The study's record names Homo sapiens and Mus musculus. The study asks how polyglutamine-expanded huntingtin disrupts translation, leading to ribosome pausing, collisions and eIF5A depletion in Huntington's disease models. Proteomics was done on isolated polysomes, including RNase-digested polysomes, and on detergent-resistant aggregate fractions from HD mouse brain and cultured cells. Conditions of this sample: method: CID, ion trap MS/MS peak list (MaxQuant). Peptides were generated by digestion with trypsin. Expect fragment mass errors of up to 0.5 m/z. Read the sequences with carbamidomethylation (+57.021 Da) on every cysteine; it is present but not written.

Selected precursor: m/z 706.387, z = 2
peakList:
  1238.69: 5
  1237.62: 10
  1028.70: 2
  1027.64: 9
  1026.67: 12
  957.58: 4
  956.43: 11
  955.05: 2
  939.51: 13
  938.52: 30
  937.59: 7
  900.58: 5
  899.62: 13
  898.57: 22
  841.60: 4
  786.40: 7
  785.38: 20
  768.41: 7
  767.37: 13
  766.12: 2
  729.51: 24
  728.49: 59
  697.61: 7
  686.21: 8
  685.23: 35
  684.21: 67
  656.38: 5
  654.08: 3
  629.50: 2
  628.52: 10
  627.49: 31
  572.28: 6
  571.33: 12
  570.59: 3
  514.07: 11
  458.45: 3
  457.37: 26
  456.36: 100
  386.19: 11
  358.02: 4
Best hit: VGVEAK(carb)QPNSAIR - strong, 90%
PTMs: carbamylation on K6
Monoisotopic mass: 1410.7579 Da
Intensity explained: 41%
Bond coverage: 3 of 12
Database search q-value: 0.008
Species: Homo sapiens
What each peak is: 456.36 [b5], 457.37 [b5 isotope], 627.49 [b6], 697.61 [p-H2O 2+], 767.37 [y7-H2O], 785.38 [y7], 786.40 [y7 isotope], 938.52 [y8-H2O or a9], 956.43 [y8], 957.58 [y8 isotope], 1237.62 [b12]